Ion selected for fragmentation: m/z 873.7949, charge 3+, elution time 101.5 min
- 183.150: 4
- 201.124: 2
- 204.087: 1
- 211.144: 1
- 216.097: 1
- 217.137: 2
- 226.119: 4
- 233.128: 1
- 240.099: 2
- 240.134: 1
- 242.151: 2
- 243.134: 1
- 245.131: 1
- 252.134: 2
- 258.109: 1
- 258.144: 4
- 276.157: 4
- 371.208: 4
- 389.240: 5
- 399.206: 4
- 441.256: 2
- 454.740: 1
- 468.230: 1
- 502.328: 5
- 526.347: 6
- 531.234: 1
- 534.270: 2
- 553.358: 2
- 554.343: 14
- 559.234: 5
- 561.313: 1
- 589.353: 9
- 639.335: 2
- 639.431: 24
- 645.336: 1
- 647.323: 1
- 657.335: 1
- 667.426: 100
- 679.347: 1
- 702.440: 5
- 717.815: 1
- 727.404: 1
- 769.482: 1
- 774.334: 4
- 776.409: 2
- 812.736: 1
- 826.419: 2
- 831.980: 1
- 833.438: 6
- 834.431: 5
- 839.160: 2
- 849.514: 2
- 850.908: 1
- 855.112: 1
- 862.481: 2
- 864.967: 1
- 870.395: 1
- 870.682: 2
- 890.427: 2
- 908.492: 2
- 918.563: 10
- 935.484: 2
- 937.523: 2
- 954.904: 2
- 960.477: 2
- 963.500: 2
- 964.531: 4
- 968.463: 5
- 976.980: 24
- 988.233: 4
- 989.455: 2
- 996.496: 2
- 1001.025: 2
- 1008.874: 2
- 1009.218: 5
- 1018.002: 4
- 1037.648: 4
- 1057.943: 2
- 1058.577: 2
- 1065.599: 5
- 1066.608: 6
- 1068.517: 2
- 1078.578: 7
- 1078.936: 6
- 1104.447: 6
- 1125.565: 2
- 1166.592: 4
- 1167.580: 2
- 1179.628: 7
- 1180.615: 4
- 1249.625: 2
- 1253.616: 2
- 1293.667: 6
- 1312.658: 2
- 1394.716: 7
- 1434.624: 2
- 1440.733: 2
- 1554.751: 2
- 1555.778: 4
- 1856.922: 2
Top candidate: [Carbamyl]-IRQIIPPGFC[Carbamidomethyl]TNTNDFLSLLEK [99%]
Modifications: carbamylation on the N-terminus and carbamidomethylation on C10
Chemical formula: C117H187N31O35S
Calculated mass: 2618.3527 Da
Precursor mass error: +3.9 ppm
Share of listed intensity explained: 66%
Cleavages seen: 16 of 21
Protein match: Histone acetyltransferase type B catalytic subunit (HAT1, O14929)
Species: Homo sapiens
Precursor neutral mass: 2618.363 Da
Explained peaks: y2 at 276.16 | y3 at 389.24 | y4 at 502.33 | y5 at 589.35 | y6 at 702.44 | y7 at 849.51 | y8 at 964.53 | y9 at 1078.58 | y10 at 1179.63 | y11 at 1293.67 | y12 at 1394.72 | y13 at 1554.75 | y17++ at 976.98 | b3 at 441.26 | b4 at 554.34 | b5 at 667.43 | b8 at 918.56 | b9 at 1065.60 | b12 at 1440.73 | y2-H2O at 258.14 | y17-NH3++ at 968.46 | a4 at 526.35 | a5 at 639.43 | internal-IP-CO at 183.15 | internal-LS at 201.12 | internal-IP at 211.14 | internal-TN at 216.10 | internal-QI at 242.15 | internal-LE at 243.13 | internal-PPG at 252.13 | internal-PPGF at 399.21 | internal-PPGFC[Carbamidomethyl] at 559.23 | b9 13C at 1066.61

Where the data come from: The sample comes from Homo sapiens. Sample details: strain: U2OS; treatment: hydroxyurea; time: 24 h; extract: His10-SUMO-2 conjugate purification (denaturing). Proteins were digested with trypsin. The spectra were recorded with HCD fragmentation.